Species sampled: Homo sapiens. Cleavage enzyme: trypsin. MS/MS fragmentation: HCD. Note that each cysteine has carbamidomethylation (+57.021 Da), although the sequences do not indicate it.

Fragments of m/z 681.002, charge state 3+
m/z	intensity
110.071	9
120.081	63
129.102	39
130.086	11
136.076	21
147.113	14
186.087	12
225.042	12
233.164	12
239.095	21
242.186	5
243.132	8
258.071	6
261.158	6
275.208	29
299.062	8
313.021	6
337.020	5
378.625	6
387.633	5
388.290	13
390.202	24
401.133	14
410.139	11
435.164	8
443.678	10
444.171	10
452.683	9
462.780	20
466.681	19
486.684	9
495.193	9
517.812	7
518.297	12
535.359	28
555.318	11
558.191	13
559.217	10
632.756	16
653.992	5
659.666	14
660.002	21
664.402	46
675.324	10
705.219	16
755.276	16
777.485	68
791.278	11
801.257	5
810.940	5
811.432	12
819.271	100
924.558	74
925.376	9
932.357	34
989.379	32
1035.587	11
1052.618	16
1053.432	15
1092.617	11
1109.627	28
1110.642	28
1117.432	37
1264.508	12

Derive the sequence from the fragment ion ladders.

Precursor m/z 681.002 at 3+ works out to 2039.984 Da neutral mass.

Reading from the C-terminal end, the y series starts at water plus a proton (19.018):
y1 147.113: +128.095 = K
y2 275.208: +128.095 = K
y3 388.290: +113.082 = L/I
y4 535.359: +147.069 = F
y5 664.402: +129.043 = E
y6 777.485: +113.083 = L/I
y7 924.558: +147.073 = F
y8 1052.618: +128.060 = Q
y9 1109.627: +57.009 = G
Gap between the last y ion and the whole peptide (MH+): 931.36 = an unresolved gap

b ions, from the N-terminus, starting at a proton (1.007):
b? 705.219: +704.212 = an unresolved gap
b? 819.271: +114.052 = N
b? 932.357: +113.086 = L/I
b? 989.379: +57.022 = G
b? 1117.432: +128.053 = Q
b? 1264.508: +147.076 = F

From these steps alone: [704.212 Da]NLGQFLEFLKK. Leu and Ile weigh the same, so both are written L.

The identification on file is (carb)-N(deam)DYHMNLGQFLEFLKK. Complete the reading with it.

704.212 = (carb)-N(deam)DYHM (calculated 704.222)
The whole peptide comes to 2039.977 Da, against 2039.984 measured.

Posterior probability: 0.90
Other contenders: (carb)-NDYHMN(deam)LGQFLEFLKK, probability 0.10
Ions assigned for the first candidate: 819.271 [b(6)] | 924.558 [y(7)] | 777.485 [y(6)] | 120.081 [imm. F] | 664.402 [y(5)] | 129.102 [y(1)-H2O] | 1117.432 [b(9)] | 932.357 [b(7)] | 989.379 [b(8)] | 275.208 [y(2)] | 535.359 [y(4)] | 1109.627 [y(9)] | 390.202 [internal FLE] | 136.076 [imm. Y] | 462.780 [y(7)++] | 466.681 [b(7)++] | 705.219 [b(5)] | 1052.618 [y(8)] | 632.756 [b(10)++] | 401.133 [b(6)-H2O++] | 147.113 [y(1)] | 388.290 [y(3)] | 233.164 [internal FL-CO] | 518.297 [y(8)-NH3++] | 186.087 [internal GQ] | 1264.508 [b(10)] | 130.086 [y(1)-NH3] | 410.139 [b(6)++] | 791.278 [a(6)] | 555.318 [y(9)++] | 1035.587 [y(8)-NH3] | 1092.617 [y(9)-NH3] | 559.217 [b(9)++] | 675.324 [precursor-NH3+++] | 495.193 [b(8)++] | 486.684 [b(8)-NH3++] | 110.071 [imm. H] | 243.132 [internal LE] | 517.812 [y(8)-H2O++] | 261.158 [internal FL] | 801.257 [b(6)-H2O] | 242.186 [internal LK]